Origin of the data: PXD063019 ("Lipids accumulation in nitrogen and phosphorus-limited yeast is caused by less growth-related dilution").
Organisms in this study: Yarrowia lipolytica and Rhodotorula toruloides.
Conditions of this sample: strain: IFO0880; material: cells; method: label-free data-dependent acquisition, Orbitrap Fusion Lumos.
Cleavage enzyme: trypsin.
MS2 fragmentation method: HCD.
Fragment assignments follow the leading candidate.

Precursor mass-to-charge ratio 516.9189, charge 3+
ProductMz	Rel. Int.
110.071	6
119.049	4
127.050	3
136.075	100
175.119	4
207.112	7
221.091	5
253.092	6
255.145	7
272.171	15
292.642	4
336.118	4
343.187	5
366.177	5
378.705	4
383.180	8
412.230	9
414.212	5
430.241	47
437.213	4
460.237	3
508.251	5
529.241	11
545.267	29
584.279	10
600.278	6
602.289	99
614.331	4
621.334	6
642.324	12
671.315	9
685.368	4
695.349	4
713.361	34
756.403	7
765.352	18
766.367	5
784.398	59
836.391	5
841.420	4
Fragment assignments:
136.075 immonium Y
602.289 y6
784.398 b7
430.241 y4
713.361 b6
545.267 y5
765.352 y7
272.171 y2
642.324 b5
529.241 b4
584.279 y6-18
412.230 y4-18
383.180 y7^2+
255.145 y2-17
207.112 y4-17^2+
756.403 a7
253.092 internal HD
110.071 immonium H
414.212 b3
366.177 internal IHD
836.391 y8
221.091 internal YG
175.119 y1
695.349 b6-18
685.368 a6
336.118 internal YGD
292.642 y6-18^2+
614.331 a5
437.213 internal HDLA
Call: YIHDLAAYGDGTPR - 0.99
Chemical formula: C69H101N19O22
Matched intensity: 90%
Cleavages seen: 10 of 13
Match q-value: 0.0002
Measured neutral mass: 1547.735 Da
Order not shown by the fragments: Y1-H3, G11-T12